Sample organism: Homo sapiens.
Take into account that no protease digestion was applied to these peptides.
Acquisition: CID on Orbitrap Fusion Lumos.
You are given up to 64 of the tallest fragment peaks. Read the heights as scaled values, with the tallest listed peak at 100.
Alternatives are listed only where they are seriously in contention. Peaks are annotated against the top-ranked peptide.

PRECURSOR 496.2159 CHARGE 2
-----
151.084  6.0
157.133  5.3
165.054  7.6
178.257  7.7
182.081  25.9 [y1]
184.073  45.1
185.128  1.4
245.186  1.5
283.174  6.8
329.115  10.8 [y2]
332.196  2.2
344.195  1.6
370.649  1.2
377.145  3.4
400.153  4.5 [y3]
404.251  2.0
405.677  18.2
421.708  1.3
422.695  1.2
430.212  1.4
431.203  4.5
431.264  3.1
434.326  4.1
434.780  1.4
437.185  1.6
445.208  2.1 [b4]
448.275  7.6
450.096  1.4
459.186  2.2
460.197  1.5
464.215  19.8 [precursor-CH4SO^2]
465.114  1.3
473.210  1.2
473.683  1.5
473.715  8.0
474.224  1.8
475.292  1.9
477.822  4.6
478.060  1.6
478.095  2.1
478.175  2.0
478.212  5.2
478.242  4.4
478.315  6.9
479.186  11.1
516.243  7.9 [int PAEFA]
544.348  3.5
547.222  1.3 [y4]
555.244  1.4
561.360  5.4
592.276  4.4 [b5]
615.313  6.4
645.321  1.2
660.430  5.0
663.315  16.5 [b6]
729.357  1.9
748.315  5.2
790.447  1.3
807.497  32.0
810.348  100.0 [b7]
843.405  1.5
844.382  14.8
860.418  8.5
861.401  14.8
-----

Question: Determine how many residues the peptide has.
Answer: It contains 8 residues.

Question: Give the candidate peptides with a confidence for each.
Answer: FPAEFAM[+15.9949]Y, 0.99

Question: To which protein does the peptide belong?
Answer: Casein kinase I isoform alpha-like (CSNK1A1L, Q8N752), residues 252 to 259; number of other genes with the same peptide: 1.